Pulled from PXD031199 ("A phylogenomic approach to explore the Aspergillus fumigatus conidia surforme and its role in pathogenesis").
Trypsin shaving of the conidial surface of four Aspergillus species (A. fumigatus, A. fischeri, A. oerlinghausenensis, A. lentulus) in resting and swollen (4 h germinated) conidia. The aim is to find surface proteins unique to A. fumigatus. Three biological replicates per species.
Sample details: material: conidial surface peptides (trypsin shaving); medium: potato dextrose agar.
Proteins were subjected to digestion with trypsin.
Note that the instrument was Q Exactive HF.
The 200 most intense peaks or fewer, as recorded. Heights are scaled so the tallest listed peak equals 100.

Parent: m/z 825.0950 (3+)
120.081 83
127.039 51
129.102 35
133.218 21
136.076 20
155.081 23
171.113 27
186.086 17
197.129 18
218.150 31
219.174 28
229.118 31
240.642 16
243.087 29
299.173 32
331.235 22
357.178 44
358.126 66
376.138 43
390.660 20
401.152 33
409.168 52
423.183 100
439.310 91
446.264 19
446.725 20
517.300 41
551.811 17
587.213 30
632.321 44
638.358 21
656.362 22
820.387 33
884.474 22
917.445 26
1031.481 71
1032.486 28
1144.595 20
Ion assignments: 218.150: y2+; 331.235: y3+; 446.264: y4+; 517.300: y5+; 632.321: y6+; 820.387: y8+; 917.445: y9+; 1031.481: y11+; 171.113: b2+; 357.178: b4+; 656.362: b7+; 884.474: b9+; 129.102: y1-H2O+; 638.358: b7-H2O+; 299.173: internal-LGQ; 401.152: internal-PGMD; 587.213: internal-PGMDAD; 120.081: imm(F); 1032.486: y11+ isotope
Best match: LGADVTVVEFLGQIGGPGMDADIAK - 99%
PTMs: none | Elemental formula: C109H177N27O36S | Error: +2.5 ppm | Neutral mass: 2472.263 Da | Residues the ladder does not order: L1-G2, A3-D4, V5-V7, V8-E9, F10-I14, G18-M19, A24-K25